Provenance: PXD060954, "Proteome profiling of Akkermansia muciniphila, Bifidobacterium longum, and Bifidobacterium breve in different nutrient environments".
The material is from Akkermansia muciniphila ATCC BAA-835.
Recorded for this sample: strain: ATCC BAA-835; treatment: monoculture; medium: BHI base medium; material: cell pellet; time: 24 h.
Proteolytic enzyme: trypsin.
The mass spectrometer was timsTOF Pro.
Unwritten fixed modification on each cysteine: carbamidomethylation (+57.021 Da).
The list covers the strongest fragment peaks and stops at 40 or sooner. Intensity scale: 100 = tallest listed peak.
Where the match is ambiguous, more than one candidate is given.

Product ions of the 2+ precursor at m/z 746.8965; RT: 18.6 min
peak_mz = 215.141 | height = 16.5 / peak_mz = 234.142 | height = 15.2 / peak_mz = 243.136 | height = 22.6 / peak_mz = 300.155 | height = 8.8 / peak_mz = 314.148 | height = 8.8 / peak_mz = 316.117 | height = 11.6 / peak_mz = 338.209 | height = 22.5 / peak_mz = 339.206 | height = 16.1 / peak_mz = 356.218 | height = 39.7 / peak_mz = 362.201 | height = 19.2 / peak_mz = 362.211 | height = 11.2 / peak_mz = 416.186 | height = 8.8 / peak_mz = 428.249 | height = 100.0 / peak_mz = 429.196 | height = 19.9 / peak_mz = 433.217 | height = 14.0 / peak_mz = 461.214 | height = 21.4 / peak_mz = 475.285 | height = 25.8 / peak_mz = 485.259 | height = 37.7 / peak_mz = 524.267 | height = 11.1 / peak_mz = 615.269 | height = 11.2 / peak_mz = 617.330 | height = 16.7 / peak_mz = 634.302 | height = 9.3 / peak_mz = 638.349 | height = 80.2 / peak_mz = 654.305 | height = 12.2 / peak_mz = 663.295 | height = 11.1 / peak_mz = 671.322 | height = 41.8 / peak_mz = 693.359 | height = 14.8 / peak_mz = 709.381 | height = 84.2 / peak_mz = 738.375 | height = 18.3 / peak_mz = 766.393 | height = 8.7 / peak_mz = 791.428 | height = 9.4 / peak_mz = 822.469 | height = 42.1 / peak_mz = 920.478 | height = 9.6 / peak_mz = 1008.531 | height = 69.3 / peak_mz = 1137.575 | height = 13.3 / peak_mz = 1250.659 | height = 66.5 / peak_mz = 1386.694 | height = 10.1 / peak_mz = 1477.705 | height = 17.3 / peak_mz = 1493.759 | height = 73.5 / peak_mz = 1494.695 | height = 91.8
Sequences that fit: {"EIIEGEIAYLQSK": "99%"}
Mods: none; Formula: C67H109N15O23; Precursor error: -2.4 ppm; Share of listed intensity explained: 58%; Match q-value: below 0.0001; Taxon: Akkermansia muciniphila; Observed mass: 1491.778 Da
Fragment matches: y2 +SK at 234.142, y3 +Q at 362.201, y4 +L at 475.285, y5 +Y at 638.349, y6 +A at 709.381, y7 +I at 822.469, y9 +GE at 1008.531, y10 +E at 1137.575, y11 +I at 1250.659, b2 +EI at 243.136, b3 +I at 356.218, b4 +E at 485.259, b6 +GE at 671.322, b3-H2O at 338.209, b5-H2O at 524.267, b7-H2O at 766.393, a2 at 215.141, precursor-NH3^2 at 738.375, IEG internal at 300.155, IEGE internal at 429.196